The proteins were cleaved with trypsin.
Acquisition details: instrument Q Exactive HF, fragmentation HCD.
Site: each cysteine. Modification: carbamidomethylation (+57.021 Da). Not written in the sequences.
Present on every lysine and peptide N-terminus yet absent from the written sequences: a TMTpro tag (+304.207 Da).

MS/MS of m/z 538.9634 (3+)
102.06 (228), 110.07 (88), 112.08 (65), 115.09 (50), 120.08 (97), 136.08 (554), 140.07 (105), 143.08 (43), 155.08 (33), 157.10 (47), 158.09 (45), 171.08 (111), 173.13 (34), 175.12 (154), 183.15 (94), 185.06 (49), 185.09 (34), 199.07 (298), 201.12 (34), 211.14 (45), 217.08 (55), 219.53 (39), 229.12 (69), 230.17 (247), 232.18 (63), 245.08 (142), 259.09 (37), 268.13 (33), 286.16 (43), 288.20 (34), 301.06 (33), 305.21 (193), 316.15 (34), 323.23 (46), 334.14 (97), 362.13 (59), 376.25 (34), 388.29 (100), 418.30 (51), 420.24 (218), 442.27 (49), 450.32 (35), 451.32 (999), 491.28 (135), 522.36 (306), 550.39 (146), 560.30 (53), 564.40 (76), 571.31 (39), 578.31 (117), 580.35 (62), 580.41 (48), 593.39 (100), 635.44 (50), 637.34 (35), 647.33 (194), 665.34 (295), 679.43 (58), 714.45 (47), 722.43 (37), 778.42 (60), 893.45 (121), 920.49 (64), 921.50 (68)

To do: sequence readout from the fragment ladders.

Since the precursor at m/z 538.9634 has charge 3+, its neutral mass is 1613.868 Da.

The y ions, taken from the C-terminus, build up from water plus a proton (19.018):
y1 451.32: +432.30 = K(+304.21)
y2 522.36: +71.04 = A
y3 593.39: +71.03 = A
y4 722.43: +129.04 = E
Gap between the last y ion and the whole peptide (MH+): 892.45 = an open gap

The b-ion series, read from the N-terminus, with a start of 1.007 (one proton):
b1 420.24: +419.23 = a mass that would fit D, after taking off the terminal +304.21
b2 491.28: +71.04 = A
b3 578.31: +87.03 = S
b4 665.34: +87.03 = S
b5 778.42: +113.08 = L/I
b6 893.45: +115.03 = D

The steps fix (419.23 Da)ASSLDEAAK, where a mass stands for residues that they leave open. I and L are not distinguished.

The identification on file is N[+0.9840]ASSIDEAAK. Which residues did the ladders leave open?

The gap of 419.23 is [+304.2071]-N[+0.9840], calculated 419.234.
Peptide mass: 1613.876 Da (calculated).

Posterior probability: 99%
Fragment annotation:
ion	m/z
y1	451.32
y2	522.36
b4	665.34
Imm-E	102.06
b1	420.24
b4-H2O	647.33
tag ion	305.21
b2	491.28
b6	893.45
b3	578.31
y3	593.39
b5	778.42
b3-H2O	560.30
y4	722.43
a4	637.34
int. SID	316.15